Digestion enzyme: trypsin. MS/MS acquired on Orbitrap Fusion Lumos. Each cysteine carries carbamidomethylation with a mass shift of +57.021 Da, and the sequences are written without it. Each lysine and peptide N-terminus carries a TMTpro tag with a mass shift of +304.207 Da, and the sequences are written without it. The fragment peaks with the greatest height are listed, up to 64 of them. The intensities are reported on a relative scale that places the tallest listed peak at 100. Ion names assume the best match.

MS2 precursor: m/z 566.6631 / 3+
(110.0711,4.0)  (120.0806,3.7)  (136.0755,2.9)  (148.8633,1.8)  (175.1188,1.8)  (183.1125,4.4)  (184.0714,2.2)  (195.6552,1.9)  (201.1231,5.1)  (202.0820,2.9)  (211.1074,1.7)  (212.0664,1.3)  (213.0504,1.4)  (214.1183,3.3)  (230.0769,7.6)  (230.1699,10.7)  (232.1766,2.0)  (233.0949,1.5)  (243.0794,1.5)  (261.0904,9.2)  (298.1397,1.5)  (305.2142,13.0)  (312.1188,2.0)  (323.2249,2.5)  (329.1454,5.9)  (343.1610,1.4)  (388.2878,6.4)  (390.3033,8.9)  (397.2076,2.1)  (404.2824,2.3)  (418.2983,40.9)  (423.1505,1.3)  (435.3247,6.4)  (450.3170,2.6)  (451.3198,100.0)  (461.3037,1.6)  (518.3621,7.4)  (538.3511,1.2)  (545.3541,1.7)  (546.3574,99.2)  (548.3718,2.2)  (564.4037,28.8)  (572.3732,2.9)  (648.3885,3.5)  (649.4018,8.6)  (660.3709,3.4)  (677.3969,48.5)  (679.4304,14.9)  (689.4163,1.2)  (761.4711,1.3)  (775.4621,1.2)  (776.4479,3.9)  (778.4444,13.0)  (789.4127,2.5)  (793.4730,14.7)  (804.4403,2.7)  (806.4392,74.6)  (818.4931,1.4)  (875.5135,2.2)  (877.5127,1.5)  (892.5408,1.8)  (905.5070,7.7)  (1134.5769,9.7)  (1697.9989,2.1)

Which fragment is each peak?
int(ND-CO) = 202.0820; int(VN) = 214.1183; int(ND) = 230.0769; int(ME-CO) = 233.0949; int(ME-H2O) = 243.0794; int(ME) = 261.0904; tag ion = 305.2142; int(VND) = 329.1454; int(EVN) = 343.1610; a1 = 390.3033; b1 = 418.2983; y1 = 451.3198; a2 = 518.3621; b2 = 546.3574; y2 = 564.4037; a3 = 649.4018; b3-NH3 = 660.3709; b3 = 677.3969; y3 = 679.4304; y4-H2O = 775.4621; y4-NH3 = 776.4479; a4 = 778.4444; b4-NH3 = 789.4127; y4 = 793.4730; b4 = 806.4392; y5-NH3 = 875.5135; a5 = 877.5127; y5 = 892.5408; b5 = 905.5070; b7 = 1134.5769

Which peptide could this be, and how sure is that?
LQMEVNDIK, probability 99%

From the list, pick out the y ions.
y1, y2, y3, y4 and y5.